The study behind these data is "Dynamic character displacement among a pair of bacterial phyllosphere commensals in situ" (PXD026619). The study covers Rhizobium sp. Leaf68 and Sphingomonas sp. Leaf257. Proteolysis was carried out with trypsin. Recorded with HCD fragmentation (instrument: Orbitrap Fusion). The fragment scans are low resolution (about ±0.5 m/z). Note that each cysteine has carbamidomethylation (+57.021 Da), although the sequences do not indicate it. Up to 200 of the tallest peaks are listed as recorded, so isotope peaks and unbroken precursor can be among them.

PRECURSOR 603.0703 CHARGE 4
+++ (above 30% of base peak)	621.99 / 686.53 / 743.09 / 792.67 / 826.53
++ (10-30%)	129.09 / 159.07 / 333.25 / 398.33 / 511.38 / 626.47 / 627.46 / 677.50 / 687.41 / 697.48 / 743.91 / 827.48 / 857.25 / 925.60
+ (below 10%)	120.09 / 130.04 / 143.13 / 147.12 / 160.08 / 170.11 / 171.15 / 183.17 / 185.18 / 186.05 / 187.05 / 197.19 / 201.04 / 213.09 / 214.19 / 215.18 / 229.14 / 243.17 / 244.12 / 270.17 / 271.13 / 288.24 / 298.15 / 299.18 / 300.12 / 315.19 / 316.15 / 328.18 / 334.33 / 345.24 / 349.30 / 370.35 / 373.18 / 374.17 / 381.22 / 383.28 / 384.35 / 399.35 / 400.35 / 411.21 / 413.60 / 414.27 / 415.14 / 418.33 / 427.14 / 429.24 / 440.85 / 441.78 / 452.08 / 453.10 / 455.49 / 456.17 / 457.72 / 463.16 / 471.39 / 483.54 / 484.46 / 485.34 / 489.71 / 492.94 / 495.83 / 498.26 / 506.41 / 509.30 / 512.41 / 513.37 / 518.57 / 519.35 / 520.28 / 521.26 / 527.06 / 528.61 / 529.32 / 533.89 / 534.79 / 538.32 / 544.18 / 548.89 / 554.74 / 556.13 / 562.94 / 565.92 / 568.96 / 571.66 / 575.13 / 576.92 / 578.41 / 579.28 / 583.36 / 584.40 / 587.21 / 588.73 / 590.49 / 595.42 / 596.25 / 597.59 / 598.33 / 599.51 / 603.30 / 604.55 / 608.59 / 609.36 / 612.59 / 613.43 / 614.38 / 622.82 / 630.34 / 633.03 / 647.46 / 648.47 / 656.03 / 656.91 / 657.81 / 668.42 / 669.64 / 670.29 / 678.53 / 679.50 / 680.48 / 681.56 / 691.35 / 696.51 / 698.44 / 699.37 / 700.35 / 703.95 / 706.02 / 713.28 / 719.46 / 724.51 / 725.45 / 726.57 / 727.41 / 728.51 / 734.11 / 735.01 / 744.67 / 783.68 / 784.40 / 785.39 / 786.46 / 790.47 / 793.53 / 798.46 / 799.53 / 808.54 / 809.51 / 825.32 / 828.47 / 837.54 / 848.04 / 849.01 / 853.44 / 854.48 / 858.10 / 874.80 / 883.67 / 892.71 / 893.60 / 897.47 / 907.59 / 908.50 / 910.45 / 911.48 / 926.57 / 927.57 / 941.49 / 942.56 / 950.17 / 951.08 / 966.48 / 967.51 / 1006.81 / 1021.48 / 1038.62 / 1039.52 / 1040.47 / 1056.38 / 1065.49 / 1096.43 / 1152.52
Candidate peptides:
  KGIVIDAEVLESVDRHEWWK - near certain, 99%
Modified residues: none; Molecular formula: C110H169N29O32; Calculated mass: 2408.2488 Da; Precursor error: +1.3 ppm; Backbone bonds with an ion: 14 of 19; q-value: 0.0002; Neutral mass: 2408.252 Da; Stretches of unproven order: K1-V4, V13-D14, H16-E17
Peak assignments: y11²⁺ at 743.09; y10²⁺ at 686.53; y9²⁺ at 621.99; y12²⁺ at 792.67; b8 at 826.53; b6 at 626.47; b13²⁺ or y10-H2O²⁺ at 677.50; b7 at 697.48; b4 at 398.33; b9 at 925.60; b8 iso1 at 827.48; b5 at 511.38; y13²⁺ at 857.25; y2 at 333.25; imm. W at 159.07; y1-H2O at 129.09; b6 iso1 at 627.46; y11³⁺ at 495.83; y3 at 519.35; y11-H2O²⁺ at 734.11; b7 iso1 at 698.44; y8²⁺ at 578.41; y6²⁺ at 471.39; b9 iso1 at 926.57; y1 at 147.12; y6 at 941.49; b4 iso1 at 399.35; y6 iso1 at 942.56; b8-H2O at 808.54; b5 iso1 at 512.41; y5 at 785.39; b6-NH3 at 609.36; y5 iso1 at 786.46